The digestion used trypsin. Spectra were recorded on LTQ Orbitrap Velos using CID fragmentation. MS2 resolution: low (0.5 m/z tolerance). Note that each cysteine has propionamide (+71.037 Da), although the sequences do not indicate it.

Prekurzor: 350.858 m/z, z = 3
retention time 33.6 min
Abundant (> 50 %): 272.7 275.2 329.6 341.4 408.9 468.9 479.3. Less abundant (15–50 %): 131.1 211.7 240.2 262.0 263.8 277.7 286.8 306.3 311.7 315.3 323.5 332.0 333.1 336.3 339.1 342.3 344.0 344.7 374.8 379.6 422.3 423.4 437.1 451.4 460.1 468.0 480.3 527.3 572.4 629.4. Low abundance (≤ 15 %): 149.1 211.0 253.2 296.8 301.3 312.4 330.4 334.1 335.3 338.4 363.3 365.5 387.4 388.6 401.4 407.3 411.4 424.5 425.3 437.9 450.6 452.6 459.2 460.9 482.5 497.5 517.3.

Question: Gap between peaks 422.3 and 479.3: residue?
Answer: gap=57.0; residue=glycine (G); residue mass=57.0

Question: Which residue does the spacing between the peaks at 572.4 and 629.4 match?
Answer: The spacing of 57.0 matches glycine (G), whose residue mass is 57.0.

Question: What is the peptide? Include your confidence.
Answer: GGDKTLGFGAK [0.99]

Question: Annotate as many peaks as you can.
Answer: 468.9 = y9 2+ | 479.3 = y5 | 275.2 = y3 | 240.2 = y5 2+ | 422.3 = y4 | 286.8 = b6 2+ | 572.4 = b6 | 629.4 = b7 | 480.3 = y5 isotope | 315.3 = b7 2+ | 296.8 = y6 2+ | 411.4 = y8 2+ | 497.5 = y10 2+

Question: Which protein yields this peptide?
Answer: ATP-dependent Clp protease ATP-binding subunit ClpX (clpX, Q180E8), residues 259 to 269.

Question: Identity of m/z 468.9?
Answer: The annotation at m/z 468.9 is y9 2+, which stands for the last 9 residues (DKTLGFGAK), charge 2+.

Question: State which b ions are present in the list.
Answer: b6 and b7.

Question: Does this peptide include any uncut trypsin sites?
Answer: Missed cleavages: 1; C-terminal to K4.